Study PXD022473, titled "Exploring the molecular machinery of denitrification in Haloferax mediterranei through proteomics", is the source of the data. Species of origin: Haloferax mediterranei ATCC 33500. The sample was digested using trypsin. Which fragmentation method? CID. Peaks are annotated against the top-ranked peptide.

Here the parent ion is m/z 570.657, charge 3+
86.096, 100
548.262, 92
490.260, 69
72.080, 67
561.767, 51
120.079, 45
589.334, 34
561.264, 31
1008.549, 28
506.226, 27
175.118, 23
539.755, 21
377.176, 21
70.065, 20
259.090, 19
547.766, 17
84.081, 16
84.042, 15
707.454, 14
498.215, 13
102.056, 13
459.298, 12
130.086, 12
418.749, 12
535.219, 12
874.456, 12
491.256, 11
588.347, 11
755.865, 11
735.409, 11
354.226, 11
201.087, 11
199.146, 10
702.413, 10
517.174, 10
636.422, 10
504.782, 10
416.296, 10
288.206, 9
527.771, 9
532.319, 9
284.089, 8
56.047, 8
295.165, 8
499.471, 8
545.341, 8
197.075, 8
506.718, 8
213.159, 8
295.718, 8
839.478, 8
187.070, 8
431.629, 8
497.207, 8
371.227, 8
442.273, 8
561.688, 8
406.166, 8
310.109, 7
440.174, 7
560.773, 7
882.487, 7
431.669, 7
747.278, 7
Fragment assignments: 70.065 -> Imm-P; 72.080 -> Imm-V; 86.096 -> Imm-L/I; 102.056 -> Imm-E; 175.118 -> y1; 187.070 -> int. EG; 199.146 -> b2; 201.087 -> int. AE; 213.159 -> int. LV; 295.165 -> y5²⁺; 354.226 -> b7²⁺; 377.176 -> y3; 418.749 -> b8²⁺; 490.260 -> y4; 504.782 -> b10²⁺; 589.334 -> y5; 636.422 -> b6; 702.413 -> y6; 707.454 -> b7; 874.456 -> y8; 1008.549 -> b10
Plausible peptides: {"VVRPALAEGDLVISDR": "99%"}
PTMs: none | Formula: C74H128N22O24 | Calculated monoisotopic mass: 1708.9472 Da | Matched intensity: 44% | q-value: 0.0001 | Protein match: Probable thymidylate kinase (tmk, I3R6U2) | Position in protein: 72-87